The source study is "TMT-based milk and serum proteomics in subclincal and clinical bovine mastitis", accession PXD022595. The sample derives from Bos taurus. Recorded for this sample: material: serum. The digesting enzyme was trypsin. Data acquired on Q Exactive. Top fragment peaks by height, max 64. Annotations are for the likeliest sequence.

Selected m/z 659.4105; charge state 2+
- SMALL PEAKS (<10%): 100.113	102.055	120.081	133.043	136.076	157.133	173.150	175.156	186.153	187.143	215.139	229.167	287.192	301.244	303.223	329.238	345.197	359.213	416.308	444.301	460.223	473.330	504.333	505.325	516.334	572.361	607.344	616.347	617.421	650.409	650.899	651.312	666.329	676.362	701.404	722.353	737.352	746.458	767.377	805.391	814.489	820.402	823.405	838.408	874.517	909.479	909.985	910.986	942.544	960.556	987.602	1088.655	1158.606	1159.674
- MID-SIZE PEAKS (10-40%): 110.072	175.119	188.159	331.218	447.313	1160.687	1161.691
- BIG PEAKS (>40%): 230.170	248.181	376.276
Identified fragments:
- imm(E), 102.055
- intact tag, 230.170
- a1, 303.223
- b1, 331.218
- y1, 376.276
- a2, 416.308
- b2, 444.301
- y2, 504.333
- b3, 572.361
- y3, 617.421
- precursor-H2O 2+, 650.409
- precursor-NH3 2+, 650.899
- b4, 701.404
- y4, 746.458
- b5, 814.489
- y5, 874.517
- b6, 942.544
- y6, 987.602
Interpretation: (+229.16)-TLQELQK(+229.16) 99%
Modified residues: a TMT 6/10/11-plex tag on the N-terminus and a TMT 6/10/11-plex tag on K7 | Chemical formula: C53[13C]8H106N12[15N]2O17 | Calculated mass: 1316.8069 Da | Precursor error: -0.4 ppm | Share of listed intensity explained: 44% | Cleavages seen: 6 of 6 | Measured neutral mass: 1316.806 Da